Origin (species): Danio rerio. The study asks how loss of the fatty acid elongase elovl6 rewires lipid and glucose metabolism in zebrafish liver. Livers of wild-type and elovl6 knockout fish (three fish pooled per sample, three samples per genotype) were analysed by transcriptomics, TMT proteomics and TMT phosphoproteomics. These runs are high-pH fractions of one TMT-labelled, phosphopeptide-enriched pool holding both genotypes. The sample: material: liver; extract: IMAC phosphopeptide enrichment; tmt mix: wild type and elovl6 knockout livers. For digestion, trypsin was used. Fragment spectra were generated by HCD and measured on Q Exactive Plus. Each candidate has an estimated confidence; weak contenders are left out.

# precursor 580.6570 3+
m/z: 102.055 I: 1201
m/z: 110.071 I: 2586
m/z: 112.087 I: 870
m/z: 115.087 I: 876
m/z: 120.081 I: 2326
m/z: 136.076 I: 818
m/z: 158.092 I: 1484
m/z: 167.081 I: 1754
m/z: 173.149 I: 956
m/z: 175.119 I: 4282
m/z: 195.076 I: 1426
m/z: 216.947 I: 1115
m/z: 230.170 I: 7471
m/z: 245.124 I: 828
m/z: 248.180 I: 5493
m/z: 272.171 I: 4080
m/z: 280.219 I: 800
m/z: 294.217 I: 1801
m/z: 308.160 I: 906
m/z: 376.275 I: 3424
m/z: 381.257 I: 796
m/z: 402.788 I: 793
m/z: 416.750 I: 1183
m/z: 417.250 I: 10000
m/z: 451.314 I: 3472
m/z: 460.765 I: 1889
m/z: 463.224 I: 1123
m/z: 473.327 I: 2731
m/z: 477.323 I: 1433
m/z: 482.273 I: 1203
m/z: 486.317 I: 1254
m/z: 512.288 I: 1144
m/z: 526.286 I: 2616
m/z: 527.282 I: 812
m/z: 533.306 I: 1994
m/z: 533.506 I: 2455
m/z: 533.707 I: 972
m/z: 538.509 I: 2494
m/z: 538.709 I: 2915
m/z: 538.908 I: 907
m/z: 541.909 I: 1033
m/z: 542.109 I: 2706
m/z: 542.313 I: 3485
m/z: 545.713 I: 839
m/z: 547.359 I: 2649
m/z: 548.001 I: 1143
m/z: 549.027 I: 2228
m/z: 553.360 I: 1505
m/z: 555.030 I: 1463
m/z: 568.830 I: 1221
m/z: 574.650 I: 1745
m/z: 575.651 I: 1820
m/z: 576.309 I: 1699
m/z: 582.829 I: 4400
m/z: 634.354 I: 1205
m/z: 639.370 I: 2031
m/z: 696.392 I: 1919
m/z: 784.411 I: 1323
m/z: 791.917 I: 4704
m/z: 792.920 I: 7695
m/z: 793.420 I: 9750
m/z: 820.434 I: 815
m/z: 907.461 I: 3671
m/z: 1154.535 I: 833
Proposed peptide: [TMT6plex]-K[TMT6plex]MDSMLINSSR
Estimated confidence: 99%
Chemical formula: C67[13C]8H132N18[15N]2O22S2
Theoretical neutral mass: 1738.9476 Da
Precursor error: +0.9 ppm
Cleavages seen: 8 of 10
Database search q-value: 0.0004
Protein: E3 ubiquitin-protein ligase RBBP6 isoform 1 (rbbp6, E7EXE9)
Species: Danio rerio
Labelled peaks: R-NH3 immonium at 112.09 | y1-NH3 at 158.09 | y1 at 175.12 | whole tag at 230.17 | y2-NH3 at 245.12 | b1++ at 294.22 | b3++ at 417.25 | b4++ at 460.77 | y4 at 463.22 | b5++ at 526.29 | precursor-H2O+++ at 574.65 | y5 at 576.31 | b6++ at 582.83 | b7++ at 639.37 | b8++ at 696.39 | y7 at 820.43 | y8 at 907.46